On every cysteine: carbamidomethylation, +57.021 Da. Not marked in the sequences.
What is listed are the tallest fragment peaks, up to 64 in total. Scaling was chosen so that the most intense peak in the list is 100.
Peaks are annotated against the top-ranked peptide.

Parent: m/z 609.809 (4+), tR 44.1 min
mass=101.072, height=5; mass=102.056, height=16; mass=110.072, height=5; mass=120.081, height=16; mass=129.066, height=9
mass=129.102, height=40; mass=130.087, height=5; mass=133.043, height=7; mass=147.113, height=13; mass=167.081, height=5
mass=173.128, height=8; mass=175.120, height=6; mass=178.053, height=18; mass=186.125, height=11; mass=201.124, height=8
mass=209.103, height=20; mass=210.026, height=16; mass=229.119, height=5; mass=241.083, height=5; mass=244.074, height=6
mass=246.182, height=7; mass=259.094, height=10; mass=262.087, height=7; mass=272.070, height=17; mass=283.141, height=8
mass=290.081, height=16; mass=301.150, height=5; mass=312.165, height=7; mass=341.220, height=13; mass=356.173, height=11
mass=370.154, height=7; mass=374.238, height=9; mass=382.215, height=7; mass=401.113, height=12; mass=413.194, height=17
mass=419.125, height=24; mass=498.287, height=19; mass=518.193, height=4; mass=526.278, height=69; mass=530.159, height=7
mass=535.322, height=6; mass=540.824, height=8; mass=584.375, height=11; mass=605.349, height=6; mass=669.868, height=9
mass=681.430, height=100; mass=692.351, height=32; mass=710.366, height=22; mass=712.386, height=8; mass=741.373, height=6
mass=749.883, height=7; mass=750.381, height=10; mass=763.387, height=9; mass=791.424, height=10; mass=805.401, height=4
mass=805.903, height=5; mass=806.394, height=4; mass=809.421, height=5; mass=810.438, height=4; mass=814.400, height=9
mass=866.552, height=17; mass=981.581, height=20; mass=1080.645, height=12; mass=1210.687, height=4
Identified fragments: 101.072 imm(Q), 102.056 imm(E), 110.072 imm(H), 120.081 imm(F), 129.102 y1-18, 130.087 y1-17, 133.043 imm(C(cam)), 147.113 y1, 186.125 GK internal, 201.124 VE-28 internal, 209.103 b2, 229.119 VE internal, 241.083 EE-18 internal, 246.182 y2, 259.094 EE internal, 262.087 EC-28 internal, 272.070 EC-18 internal, 290.081 EC internal, 301.150 DGK internal, 312.165 b6^2+, 341.220 y6^2+, 356.173 b3, 374.238 y3, 401.113 ECE-18 internal, 413.194 b4, 419.125 ECE internal, 498.287 a5, 518.193 VECE internal, 526.278 b5, 535.322 PPIQV internal, 540.824 y10^2+, 584.375 y5, 605.349 y11^2+, 669.868 y12^2+, 681.430 y6, 692.351 b7-18, 710.366 b7, 741.373 y13-17^2+, 749.883 y13^2+, 750.381 y13^2+ isotope, 791.424 b8-18, 805.401 y14-18^2+, 805.903 y14-17^2+, 809.421 b8, 814.400 y14^2+, 866.552 y8, 981.581 y9, 1080.645 y10
Possible peptides: {"AHFGLPSVECEEVDGKPPIQVK": 0.99}
Bonds covered: 18 of 21
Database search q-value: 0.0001
Precursor neutral mass: 2435.207 Da
Order not shown by the fragments: A1-H2, G15-K16, P18-I19

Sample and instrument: Enzymatic digestion was performed using trypsin. Peptides were fragmented with HCD and the spectra were recorded on Q Exactive.